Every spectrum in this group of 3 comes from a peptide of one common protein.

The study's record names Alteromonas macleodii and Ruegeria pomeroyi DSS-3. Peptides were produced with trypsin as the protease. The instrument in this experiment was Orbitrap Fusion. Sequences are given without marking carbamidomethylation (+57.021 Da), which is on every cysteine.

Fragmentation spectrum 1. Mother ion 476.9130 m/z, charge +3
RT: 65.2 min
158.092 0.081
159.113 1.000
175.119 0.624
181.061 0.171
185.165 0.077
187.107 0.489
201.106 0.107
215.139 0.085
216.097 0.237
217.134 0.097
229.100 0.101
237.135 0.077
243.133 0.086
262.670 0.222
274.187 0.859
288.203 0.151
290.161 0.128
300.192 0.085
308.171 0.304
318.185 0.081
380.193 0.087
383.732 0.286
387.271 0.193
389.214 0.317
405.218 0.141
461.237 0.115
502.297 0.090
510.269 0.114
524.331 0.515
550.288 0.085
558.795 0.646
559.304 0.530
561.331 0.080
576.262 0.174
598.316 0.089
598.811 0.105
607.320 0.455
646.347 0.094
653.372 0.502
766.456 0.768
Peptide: AVHPFSSGSGLDVR (prob. 98%)
Ion assignments:
158.092 0.081 (y1-NH3)
159.113 1.000 (unknown)
175.119 0.624 (y1)
181.061 0.171 (unknown)
185.165 0.077 (unknown)
187.107 0.489 (unknown)
201.106 0.107 (unknown)
215.139 0.085 (unknown)
216.097 0.237 (unknown)
217.134 0.097 (unknown)
229.100 0.101 (unknown)
237.135 0.077 (unknown)
243.133 0.086 (unknown)
262.670 0.222 (unknown)
274.187 0.859 (y2)
288.203 0.151 (unknown)
290.161 0.128 (b3-H2O)
300.192 0.085 (unknown)
308.171 0.304 (b3)
318.185 0.081 (unknown)
380.193 0.087 (unknown)
383.732 0.286 (unknown)
387.271 0.193 (unknown)
389.214 0.317 (y3)
405.218 0.141 (unknown)
461.237 0.115 (unknown)
502.297 0.090 (y4)
510.269 0.114 (unknown)
524.331 0.515 (unknown)
550.288 0.085 (unknown)
558.795 0.646 (unknown)
559.304 0.530 (unknown)
561.331 0.080 (unknown)
576.262 0.174 (unknown)
598.316 0.089 (unknown)
598.811 0.105 (unknown)
607.320 0.455 (unknown)
646.347 0.094 (y6)
653.372 0.502 (unknown)
766.456 0.768 (unknown)

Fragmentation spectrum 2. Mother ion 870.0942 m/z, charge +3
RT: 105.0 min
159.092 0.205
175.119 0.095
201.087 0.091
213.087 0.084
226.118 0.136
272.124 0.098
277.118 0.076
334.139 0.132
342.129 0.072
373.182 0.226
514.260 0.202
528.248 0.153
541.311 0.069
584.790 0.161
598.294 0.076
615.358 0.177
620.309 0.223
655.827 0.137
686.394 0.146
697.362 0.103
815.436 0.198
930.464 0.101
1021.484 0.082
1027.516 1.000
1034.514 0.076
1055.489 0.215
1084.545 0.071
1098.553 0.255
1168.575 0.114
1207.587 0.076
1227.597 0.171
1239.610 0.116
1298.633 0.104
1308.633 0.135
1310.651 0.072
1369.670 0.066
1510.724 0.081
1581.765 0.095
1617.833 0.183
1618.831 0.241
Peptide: RTDPQVGDWLAAAEAPDEAGAAQLR (prob. 99%)
Ion assignments:
159.092 0.205 (imm. W)
175.119 0.095 (y1)
201.087 0.091 (int. AE)
213.087 0.084 (int. DP)
226.118 0.136 (int. PQ)
272.124 0.098 (int. VGD)
277.118 0.076 (unknown)
334.139 0.132 (unknown)
342.129 0.072 (int. PDE)
373.182 0.226 (b3)
514.260 0.202 (y10^2)
528.248 0.153 (b9^2)
541.311 0.069 (y5-NH3)
584.790 0.161 (b10^2)
598.294 0.076 (b5)
615.358 0.177 (y6)
620.309 0.223 (b11^2)
655.827 0.137 (b12^2)
686.394 0.146 (y7)
697.362 0.103 (b6)
815.436 0.198 (y8)
930.464 0.101 (y9)
1021.484 0.082 (unknown)
1027.516 1.000 (y10)
1034.514 0.076 (unknown)
1055.489 0.215 (b9)
1084.545 0.071 (unknown)
1098.553 0.255 (y11)
1168.575 0.114 (b10)
1207.587 0.076 (unknown)
1227.597 0.171 (y12)
1239.610 0.116 (b11)
1298.633 0.104 (y13)
1308.633 0.135 (unknown)
1310.651 0.072 (b12)
1369.670 0.066 (y14)
1510.724 0.081 (b14)
1581.765 0.095 (b15)
1617.833 0.183 (unknown)
1618.831 0.241 (unknown)

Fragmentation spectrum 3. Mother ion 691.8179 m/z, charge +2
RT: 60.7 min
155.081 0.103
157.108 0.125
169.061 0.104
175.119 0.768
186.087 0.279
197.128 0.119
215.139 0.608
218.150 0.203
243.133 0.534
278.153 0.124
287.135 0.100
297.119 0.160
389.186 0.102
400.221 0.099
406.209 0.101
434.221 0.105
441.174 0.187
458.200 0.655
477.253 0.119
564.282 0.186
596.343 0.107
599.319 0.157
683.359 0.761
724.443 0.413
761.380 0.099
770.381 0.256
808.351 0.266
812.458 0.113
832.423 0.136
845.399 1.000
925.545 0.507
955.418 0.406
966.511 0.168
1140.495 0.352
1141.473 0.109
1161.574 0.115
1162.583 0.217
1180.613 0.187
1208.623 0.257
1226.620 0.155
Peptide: LEGQFDESAQMK (prob. 99%)
Ion assignments:
155.081 0.103 (unknown)
157.108 0.125 (unknown)
169.061 0.104 (unknown)
175.119 0.768 (unknown)
186.087 0.279 (unknown)
197.128 0.119 (unknown)
215.139 0.608 (a2)
218.150 0.203 (unknown)
243.133 0.534 (b2)
278.153 0.124 (y2)
287.135 0.100 (int. SAQ)
297.119 0.160 (unknown)
389.186 0.102 (y3-NH3)
400.221 0.099 (unknown)
406.209 0.101 (y3)
434.221 0.105 (unknown)
441.174 0.187 (unknown)
458.200 0.655 (unknown)
477.253 0.119 (y4)
564.282 0.186 (y5)
596.343 0.107 (unknown)
599.319 0.157 (unknown)
683.359 0.761 (unknown)
724.443 0.413 (unknown)
761.380 0.099 (unknown)
770.381 0.256 (unknown)
808.351 0.266 (y7)
812.458 0.113 (unknown)
832.423 0.136 (unknown)
845.399 1.000 (unknown)
925.545 0.507 (unknown)
955.418 0.406 (y8)
966.511 0.168 (unknown)
1140.495 0.352 (y10)
1141.473 0.109 (unknown)
1161.574 0.115 (unknown)
1162.583 0.217 (unknown)
1180.613 0.187 (unknown)
1208.623 0.257 (unknown)
1226.620 0.155 (unknown)
Probable second peptide in the scan: RGEDIGAAPVLER/2 at m/z 691.87, with 175.12 -> y1 | 458.20 -> b4 | 770.38 -> b8 | 812.46 -> y8 | 925.55 -> y9 | 1208.62 -> b12

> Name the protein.
Metal-dependent carboxypeptidase (SPO2053, Q5LRS2, Ruegeria pomeroyi).

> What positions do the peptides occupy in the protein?
RTDPQVGDWLAAAEAPDEAGAAQLR (55-79), LEGQFDESAQMK (190-201), AVHPFSSGSGLDVR (222-235).

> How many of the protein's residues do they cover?
covered=51; length=489 residues; coverage=10%